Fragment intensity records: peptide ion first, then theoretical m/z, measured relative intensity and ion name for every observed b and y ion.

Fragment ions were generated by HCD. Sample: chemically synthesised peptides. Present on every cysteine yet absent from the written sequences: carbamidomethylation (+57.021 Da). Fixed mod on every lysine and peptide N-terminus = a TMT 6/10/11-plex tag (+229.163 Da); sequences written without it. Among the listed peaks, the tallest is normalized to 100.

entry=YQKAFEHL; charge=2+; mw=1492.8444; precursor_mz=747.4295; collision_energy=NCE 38
mz:269.161 ab:52 = y2
mz:393.234 ab:22 = b1
mz:398.203 ab:6 = y3
mz:475.297 ab:25 = b4++
mz:521.292 ab:20 = b2
mz:545.272 ab:4 = y4
mz:548.831 ab:38 = b5++
mz:613.353 ab:100 = b6++
mz:616.309 ab:4 = y5
mz:681.882 ab:46 = b7++
mz:878.550 ab:11 = b3
mz:949.587 ab:14 = b4
mz:973.567 ab:6 = y6
mz:1096.656 ab:11 = b5
mz:1101.625 ab:4 = y7
mz:1225.698 ab:17 = b6
$$$$

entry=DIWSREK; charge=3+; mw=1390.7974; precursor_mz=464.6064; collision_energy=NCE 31
mz:331.213 ab:5 = y3++
mz:345.197 ab:58 = b1
mz:374.729 ab:9 = y4++
mz:376.276 ab:39 = y1
mz:444.250 ab:23 = b5++
mz:458.281 ab:53 = b2
mz:467.769 ab:9 = y5++
mz:505.318 ab:59 = y2
mz:508.772 ab:8 = b6++
mz:524.311 ab:100 = y6++
mz:644.361 ab:41 = b3
$$$$

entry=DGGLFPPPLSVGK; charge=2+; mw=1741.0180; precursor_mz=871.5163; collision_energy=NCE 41
mz:345.197 ab:23 = b1
mz:376.276 ab:19 = y1
mz:402.219 ab:13 = b2
mz:415.271 ab:5 = y6++
mz:433.297 ab:51 = y2
mz:459.240 ab:90 = b3
mz:463.797 ab:29 = y7++
mz:512.324 ab:4 = y8++
mz:532.366 ab:18 = y3
mz:572.324 ab:100 = b4
mz:619.398 ab:30 = y4
mz:719.393 ab:47 = b5
mz:732.482 ab:7 = y5
mz:816.445 ab:6 = b6
mz:829.534 ab:30 = y6
mz:926.587 ab:38 = y7
mz:1023.640 ab:24 = y8
mz:1170.708 ab:2 = y9
$$$$

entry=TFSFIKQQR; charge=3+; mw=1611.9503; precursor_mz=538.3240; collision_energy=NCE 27
mz:175.119 ab:87 = y1
mz:303.178 ab:9 = y2
mz:331.218 ab:29 = b1
mz:394.751 ab:9 = y4++
mz:431.236 ab:12 = y3
mz:451.293 ab:11 = y5++
mz:478.286 ab:20 = b2
mz:524.827 ab:11 = y6++
mz:565.318 ab:53 = b3
mz:568.343 ab:23 = y7++
mz:591.868 ab:100 = b6++
mz:641.877 ab:70 = y8++
mz:655.897 ab:54 = b7++
mz:712.387 ab:80 = b4
mz:719.927 ab:79 = b8++
mz:788.494 ab:11 = y4
mz:825.471 ab:20 = b5
mz:901.578 ab:6 = y5
mz:1135.678 ab:7 = y7
$$$$

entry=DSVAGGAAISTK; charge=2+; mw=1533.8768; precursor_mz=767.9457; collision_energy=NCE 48
mz:345.197 ab:94 = b1
mz:376.276 ab:33 = y1
mz:432.229 ab:100 = b2
mz:477.323 ab:18 = y2
mz:531.298 ab:50 = b3
mz:564.355 ab:29 = y3
mz:602.335 ab:24 = b4
mz:659.356 ab:21 = b5
mz:677.440 ab:7 = y4
mz:716.378 ab:45 = b6
mz:748.477 ab:5 = y5
mz:787.415 ab:38 = b7
mz:858.452 ab:22 = b8
mz:933.557 ab:3 = y8
mz:971.536 ab:4 = b9
mz:1004.594 ab:3 = y9
$$$$

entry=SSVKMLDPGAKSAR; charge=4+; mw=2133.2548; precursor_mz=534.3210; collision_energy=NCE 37
mz:175.119 ab:3 = y1
mz:430.784 ab:2 = b4++
mz:458.282 ab:100 = y7++
mz:496.304 ab:2 = b5++
mz:552.846 ab:2 = b6++
mz:601.365 ab:1 = b11+++
mz:610.360 ab:57 = b7++
$$$$

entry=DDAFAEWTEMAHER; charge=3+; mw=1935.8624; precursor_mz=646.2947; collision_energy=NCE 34
mz:175.119 ab:16 = y1
mz:221.114 ab:5 = y3++
mz:256.632 ab:3 = y4++
mz:304.162 ab:11 = y2
mz:322.153 ab:5 = y5++
mz:345.197 ab:3 = b1
mz:386.674 ab:4 = y6++
mz:437.198 ab:11 = y7++
mz:441.220 ab:20 = y3
mz:460.224 ab:15 = b2
mz:512.258 ab:31 = y4
mz:530.237 ab:7 = y8++
mz:531.261 ab:41 = b3
mz:594.759 ab:2 = y9++
mz:643.298 ab:41 = y5
mz:678.330 ab:62 = b4
mz:749.367 ab:55 = b5
mz:772.341 ab:49 = y6
mz:873.388 ab:65 = y7
mz:878.409 ab:100 = b6
mz:1059.468 ab:22 = y8
mz:1064.489 ab:6 = b7
mz:1165.536 ab:1 = b8
mz:1188.510 ab:5 = y9
mz:1259.547 ab:2 = y10
mz:1294.579 ab:2 = b9
$$$$